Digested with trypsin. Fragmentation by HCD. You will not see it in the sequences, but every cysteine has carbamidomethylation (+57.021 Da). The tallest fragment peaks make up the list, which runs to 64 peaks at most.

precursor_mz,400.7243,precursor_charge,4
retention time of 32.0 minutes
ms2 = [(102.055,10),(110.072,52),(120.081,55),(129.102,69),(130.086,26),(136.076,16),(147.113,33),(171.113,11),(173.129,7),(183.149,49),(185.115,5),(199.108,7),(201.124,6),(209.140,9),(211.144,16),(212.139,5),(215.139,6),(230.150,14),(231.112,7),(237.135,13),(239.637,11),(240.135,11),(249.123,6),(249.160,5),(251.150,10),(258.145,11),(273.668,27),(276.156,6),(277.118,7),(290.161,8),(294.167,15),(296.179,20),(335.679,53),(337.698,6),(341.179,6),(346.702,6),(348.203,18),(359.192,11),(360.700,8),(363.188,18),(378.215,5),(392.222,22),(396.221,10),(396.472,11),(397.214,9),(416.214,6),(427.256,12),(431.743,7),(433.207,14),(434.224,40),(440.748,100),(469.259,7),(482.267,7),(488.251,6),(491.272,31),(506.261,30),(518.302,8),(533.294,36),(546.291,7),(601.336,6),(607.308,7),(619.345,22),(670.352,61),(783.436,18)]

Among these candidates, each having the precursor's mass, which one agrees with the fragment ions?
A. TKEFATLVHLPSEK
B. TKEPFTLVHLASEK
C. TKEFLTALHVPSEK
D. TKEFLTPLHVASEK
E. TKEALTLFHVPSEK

D fits best. Ion matches (b and y): 8 for A, 9 for B, 12 for C, 17 for D and 6 for E.

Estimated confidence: almost certain, 99%
Identified fragments: 102.06 is imm. E; 110.07 is imm. H; 120.08 is imm. F; 129.10 is y1-H2O; 130.09 is y1-NH3; 147.11 is y1; 171.11 is int(VA); 183.15 is int(PL-CO); 199.11 is int(TP); 209.14 is int(HV-CO); 211.14 is int(PL); 212.14 is b2-H2O; 215.14 is int(LT); 230.15 is b2; 237.14 is int(HV); 249.12 is int(EF-CO); 251.15 is int(LH); 258.15 is y2-H2O; 276.16 is y2; 277.12 is int(EF); 294.17 is y8^3; 335.68 is y6^2; 341.18 is b3-H2O; 348.20 is int(PLH); 359.19 is b3; 360.70 is b6^2; 363.19 is y3; 392.22 is y7^2; 396.22 is precursor-H2O^4; 396.47 is precursor-NH3^4; 416.21 is y4-H2O; 431.74 is y8-H2O^2; 434.22 is y4; 440.75 is y8^2; 482.27 is y9-H2O^2; 488.25 is b4-H2O; 491.27 is y9^2; 506.26 is b4; 533.29 is y5; 601.34 is b5-H2O; 619.35 is b5; 670.35 is y6; 783.44 is y7